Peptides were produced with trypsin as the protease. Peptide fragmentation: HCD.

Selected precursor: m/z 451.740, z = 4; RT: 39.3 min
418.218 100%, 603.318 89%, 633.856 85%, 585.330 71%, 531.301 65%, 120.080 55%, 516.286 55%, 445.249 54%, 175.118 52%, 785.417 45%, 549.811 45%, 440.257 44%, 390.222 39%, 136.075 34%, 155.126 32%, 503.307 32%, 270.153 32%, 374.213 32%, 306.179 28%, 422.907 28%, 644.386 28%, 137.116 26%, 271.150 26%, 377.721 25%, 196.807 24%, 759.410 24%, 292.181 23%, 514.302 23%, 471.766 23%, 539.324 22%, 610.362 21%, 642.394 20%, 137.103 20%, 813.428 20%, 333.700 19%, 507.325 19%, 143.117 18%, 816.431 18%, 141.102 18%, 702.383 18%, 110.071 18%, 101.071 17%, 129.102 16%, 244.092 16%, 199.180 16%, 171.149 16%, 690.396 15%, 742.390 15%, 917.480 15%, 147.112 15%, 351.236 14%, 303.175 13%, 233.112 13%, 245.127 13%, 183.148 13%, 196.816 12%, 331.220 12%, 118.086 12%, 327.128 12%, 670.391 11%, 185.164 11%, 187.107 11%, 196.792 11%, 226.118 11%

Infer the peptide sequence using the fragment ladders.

For the precursor at m/z 451.740 in charge state 4+, the neutral mass is 1802.931 Da.

In the y series, reading runs from the C-terminus and begins at water plus a proton (19.018):
y1 175.118: +156.100 = R
y2 303.175: +128.057 = Q
y3 374.213: +71.038 = A
y4 445.249: +71.036 = A
y5 516.286: +71.037 = A
y6 603.318: +87.032 = S
y7 702.383: +99.065 = V
y8 816.431: +114.048 = N
y9 917.480: +101.049 = T
Last y ion to whole peptide (MH+): 886.46 = a gap (residues unknown)

The b series is read from the N-terminus and starts from a proton (1.007):
b2 271.150: +270.143 = a gap consistent with N + R
b3 418.218: +147.068 = F
b4 531.301: +113.083 = L/I
b5 644.386: +113.085 = L/I
b6 759.410: +115.024 = D

The complement of y 917.480 lies 128.06 from b 759.410: Q

Reading, N- to C-terminus: <gap 270.143>FLLDQTNVSAAAQR (unresolved stretches are given as masses). Each L may be isoleucine.

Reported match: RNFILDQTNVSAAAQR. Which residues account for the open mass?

RN weighs 270.144, for the gap of 270.143.
Total: 1802.939 Da calculated, 1802.931 Da from the precursor.

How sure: 0.99
What each peak is:
101.071 Q immonium
120.080 F immonium
175.118 y1
271.150 b2
303.175 y2
374.213 y3
390.222 a3
418.218 b3
445.249 y4
503.307 a4
516.286 y5
531.301 b4
603.318 y6
644.386 b5
702.383 y7
742.390 b6-NH3
759.410 b6
816.431 y8
917.480 y9